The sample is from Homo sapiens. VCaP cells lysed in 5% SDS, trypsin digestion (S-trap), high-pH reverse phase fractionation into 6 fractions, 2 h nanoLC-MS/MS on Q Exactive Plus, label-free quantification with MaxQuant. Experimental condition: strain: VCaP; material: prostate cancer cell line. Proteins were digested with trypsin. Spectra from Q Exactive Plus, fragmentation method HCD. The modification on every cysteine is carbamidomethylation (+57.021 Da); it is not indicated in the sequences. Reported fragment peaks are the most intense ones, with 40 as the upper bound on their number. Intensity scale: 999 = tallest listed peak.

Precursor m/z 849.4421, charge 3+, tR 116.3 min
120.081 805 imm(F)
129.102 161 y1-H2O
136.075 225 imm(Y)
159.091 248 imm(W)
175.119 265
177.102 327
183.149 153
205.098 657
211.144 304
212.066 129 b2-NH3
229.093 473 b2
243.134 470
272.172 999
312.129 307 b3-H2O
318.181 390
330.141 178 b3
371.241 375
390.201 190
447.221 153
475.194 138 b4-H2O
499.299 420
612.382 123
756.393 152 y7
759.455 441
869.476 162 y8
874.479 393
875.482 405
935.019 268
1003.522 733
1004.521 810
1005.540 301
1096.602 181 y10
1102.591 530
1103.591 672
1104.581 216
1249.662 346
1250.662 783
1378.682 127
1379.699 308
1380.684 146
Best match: NNTYWPLVSDFINILSHQSVAK, probability 60%
Measured neutral mass: 2545.304 Da
Probable co-eluting peptide: GFLEFVEDFIQVPR [z=2] - y1 175.119, b2 205.098, y2 272.172, b3 318.181, b4 447.221, y5 612.382, y11 1378.682